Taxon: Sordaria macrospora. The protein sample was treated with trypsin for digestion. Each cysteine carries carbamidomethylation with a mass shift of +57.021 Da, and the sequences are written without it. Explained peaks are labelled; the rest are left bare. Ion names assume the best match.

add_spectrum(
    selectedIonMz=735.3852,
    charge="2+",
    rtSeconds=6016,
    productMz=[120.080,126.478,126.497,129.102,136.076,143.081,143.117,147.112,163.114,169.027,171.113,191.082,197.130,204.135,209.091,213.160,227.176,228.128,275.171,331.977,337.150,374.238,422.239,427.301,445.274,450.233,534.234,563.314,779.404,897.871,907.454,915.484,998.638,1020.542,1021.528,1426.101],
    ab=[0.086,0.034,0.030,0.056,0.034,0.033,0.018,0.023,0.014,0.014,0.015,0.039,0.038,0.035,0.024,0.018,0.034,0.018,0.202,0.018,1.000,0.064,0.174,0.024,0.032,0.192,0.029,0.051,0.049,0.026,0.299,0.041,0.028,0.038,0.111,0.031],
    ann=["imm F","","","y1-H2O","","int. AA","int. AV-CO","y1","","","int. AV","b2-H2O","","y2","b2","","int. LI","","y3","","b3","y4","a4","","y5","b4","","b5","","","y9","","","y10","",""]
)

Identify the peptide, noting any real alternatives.
(pyro)-QPQLIEDFAAVAGK 99%